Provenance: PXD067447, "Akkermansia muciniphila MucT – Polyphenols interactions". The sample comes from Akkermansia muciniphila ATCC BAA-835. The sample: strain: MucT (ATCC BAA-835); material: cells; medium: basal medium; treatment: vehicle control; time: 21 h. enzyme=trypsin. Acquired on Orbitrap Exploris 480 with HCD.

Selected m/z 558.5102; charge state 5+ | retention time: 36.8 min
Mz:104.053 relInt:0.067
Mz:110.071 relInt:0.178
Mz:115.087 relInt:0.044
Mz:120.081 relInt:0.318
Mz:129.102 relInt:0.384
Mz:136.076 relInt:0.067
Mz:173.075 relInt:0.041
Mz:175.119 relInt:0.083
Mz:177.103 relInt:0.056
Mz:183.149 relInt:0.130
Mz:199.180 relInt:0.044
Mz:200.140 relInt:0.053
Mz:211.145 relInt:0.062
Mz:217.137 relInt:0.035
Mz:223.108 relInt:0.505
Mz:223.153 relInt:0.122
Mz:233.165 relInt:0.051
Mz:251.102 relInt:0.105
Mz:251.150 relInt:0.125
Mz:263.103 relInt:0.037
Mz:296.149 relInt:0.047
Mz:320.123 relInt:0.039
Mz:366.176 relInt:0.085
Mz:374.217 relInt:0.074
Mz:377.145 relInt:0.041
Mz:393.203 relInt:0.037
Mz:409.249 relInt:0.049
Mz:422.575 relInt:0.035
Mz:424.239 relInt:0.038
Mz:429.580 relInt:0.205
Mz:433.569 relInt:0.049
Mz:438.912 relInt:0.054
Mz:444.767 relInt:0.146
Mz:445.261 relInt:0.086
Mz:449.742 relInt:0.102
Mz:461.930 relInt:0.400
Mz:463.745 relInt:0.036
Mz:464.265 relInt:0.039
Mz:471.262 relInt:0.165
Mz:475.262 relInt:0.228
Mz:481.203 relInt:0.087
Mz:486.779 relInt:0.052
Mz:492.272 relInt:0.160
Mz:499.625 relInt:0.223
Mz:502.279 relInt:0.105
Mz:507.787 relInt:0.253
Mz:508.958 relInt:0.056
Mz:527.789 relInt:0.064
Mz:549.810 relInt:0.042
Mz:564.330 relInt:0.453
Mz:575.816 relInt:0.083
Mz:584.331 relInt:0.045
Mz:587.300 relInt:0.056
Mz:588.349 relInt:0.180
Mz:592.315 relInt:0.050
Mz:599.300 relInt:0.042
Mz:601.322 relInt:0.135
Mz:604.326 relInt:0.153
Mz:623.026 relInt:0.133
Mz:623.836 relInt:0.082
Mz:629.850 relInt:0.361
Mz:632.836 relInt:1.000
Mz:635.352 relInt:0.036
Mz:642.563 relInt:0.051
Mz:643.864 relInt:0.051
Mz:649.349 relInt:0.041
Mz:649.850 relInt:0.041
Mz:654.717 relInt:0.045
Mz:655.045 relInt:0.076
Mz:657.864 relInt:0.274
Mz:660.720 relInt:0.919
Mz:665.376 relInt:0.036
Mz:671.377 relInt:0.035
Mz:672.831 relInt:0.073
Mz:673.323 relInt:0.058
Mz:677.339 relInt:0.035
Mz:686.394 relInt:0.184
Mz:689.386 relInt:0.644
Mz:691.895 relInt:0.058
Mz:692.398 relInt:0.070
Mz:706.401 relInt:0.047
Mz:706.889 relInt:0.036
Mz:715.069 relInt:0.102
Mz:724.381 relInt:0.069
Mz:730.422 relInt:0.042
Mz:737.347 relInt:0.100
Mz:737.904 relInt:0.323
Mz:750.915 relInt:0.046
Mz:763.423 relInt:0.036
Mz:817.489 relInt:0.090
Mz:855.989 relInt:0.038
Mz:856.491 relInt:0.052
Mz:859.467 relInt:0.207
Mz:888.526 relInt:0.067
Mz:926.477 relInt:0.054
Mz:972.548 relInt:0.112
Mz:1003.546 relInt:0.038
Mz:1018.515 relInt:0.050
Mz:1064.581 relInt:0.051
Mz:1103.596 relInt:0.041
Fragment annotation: y12^2 (632.836); y14^2 (737.904); imm(F) (120.081); b11^2 (657.864); y4 (475.262); y16-NH3^2 (859.467); y5 (588.349); imm(H) (110.071); b12^3 (471.262); y14^3 (492.272); y11^2 (604.326); y8^2 (444.767); b10^2 (601.322); int. LP-CO (183.149); b2 (251.150); a2 (223.153); y9^2 (502.279); y7 (817.489); b4 (481.203); b3 (366.176); y10^2 (575.816); y1 (175.119); y12-H2O^2 (623.836); y3 (374.217); y8 (888.526); b9^2 (527.789); int. LP (211.145); b13^3 (508.958); b8 (926.477); b11^3 (438.912); int. AK (200.140); b10-H2O^2 (592.315); y7^2 (409.249); b5-H2O^2 (296.149); int. GGFD (377.145); b11-NH3^2 iso1 (649.850); b11-NH3^2 (649.349); int. GFD (320.123); y9 (1003.546); int. FD (263.103); b8^2 (463.745); y6-H2O (671.377)
Candidates, best first:
1. HIDDKGFIKFLPLGGFDAKTLTAQR: 99%
Bonds covered: 18 of 24 | Source protein: Peptidase M42 family protein (Amuc_0867, B2UQG5) | Species: Akkermansia muciniphila | Measured neutral mass: 2787.515 Da | Order not fixed by the main ion series: H1-I2, K5-I8, K19-T20, A23-Q24